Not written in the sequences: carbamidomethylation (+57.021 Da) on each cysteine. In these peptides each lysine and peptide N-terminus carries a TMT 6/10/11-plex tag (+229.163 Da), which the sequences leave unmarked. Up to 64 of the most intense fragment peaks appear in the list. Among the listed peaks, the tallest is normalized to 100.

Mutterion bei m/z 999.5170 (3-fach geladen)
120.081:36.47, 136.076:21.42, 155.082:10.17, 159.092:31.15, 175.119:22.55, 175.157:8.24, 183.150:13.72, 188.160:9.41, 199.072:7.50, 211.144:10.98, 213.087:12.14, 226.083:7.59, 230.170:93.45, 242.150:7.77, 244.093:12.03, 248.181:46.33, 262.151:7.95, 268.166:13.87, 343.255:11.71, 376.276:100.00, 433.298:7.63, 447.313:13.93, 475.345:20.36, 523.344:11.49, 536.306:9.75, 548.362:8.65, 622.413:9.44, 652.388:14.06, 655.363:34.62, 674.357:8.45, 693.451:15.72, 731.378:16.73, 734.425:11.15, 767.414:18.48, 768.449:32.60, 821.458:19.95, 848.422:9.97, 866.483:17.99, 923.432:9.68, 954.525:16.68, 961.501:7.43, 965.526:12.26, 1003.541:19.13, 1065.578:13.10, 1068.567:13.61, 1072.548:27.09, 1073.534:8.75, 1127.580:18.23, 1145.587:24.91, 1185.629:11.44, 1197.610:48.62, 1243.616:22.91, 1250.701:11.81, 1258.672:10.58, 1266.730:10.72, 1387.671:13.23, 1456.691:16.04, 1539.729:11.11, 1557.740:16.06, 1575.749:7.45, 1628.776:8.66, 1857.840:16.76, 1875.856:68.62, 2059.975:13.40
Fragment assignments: 230.170 is whole tag, 376.276 is y1, 447.313 is y2, 548.362 is y3, 731.378 is b5, 734.425 is y5, 821.458 is y6, 1065.578 is y8, 1072.548 is b9, 1185.629 is b10
Ranking:
1. AEVSDVGNAILEGADCVMLSGETAK via the M+2 peak (0.90)
Monoisotopic mass: 2993.5091 Da; Cleavages seen: 9 of 24; Neutral mass: 2995.529 Da (M+2 peak); Order not shown by the fragments: A1-D5, V6-A9, L11-V17, M18-L19, G21-E22

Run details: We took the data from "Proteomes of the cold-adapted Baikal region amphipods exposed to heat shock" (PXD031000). Recorded for this sample: organism: Eulimnogammarus verrucosus; material: whole body; mixed conditions: heat shock (24.6 °C, 24 h), control 6 °C before and after exposition, pooled reference. Cleaved with trypsin. Acquisition instrument: Q Exactive. Fragment peaks have been charge-reduced to 1+ wherever their charge could be determined.